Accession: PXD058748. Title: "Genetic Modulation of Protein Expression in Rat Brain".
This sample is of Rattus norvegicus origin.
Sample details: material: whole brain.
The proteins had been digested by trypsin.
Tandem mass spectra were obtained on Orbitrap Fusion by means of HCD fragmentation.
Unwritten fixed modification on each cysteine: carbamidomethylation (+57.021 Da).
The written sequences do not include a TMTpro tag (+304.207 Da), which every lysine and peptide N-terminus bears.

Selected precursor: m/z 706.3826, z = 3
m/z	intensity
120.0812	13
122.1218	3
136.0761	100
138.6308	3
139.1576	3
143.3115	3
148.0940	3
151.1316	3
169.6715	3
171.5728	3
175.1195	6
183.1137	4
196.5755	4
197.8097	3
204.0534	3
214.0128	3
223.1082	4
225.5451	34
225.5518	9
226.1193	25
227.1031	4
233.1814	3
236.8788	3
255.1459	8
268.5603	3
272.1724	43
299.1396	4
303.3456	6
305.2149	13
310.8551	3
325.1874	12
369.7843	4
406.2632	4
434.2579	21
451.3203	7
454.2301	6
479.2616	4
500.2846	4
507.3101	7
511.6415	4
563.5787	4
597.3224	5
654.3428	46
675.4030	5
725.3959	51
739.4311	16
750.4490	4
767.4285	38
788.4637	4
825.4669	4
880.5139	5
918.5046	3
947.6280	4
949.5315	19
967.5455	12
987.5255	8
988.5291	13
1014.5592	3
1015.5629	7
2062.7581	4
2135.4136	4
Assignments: y1 +R (175.1195), y2 +P (272.1724), y4 +VE (500.2846), y6 +PQ (725.3959), y8 +YV (987.5255), b1 +E (434.2579), b2 +Y (597.3224), b3 +G (654.3428), b4 +L (767.4285), b5 +L (880.5139), b6 +S (967.5455), y2-NH3 (255.1459), b6-H2O (949.5315), a1 (406.2632), a4 (739.4311), int PQ (226.1193), int EP (227.1031), int VPQ (325.1874), int PQVE (454.2301), Y immonium (136.0761), whole tag (305.2149)
Matches:
1) EYGLLSYYVPQVEPR (0.99)
Modified residues: only the fixed ones
Monoisotopic mass: 2116.1165 Da
Error: +4.4 ppm
Bonds covered: 11 of 14
Organism: Rattus norvegicus
Order taken from the database: Y8-V9, P10-Q11, V12-E13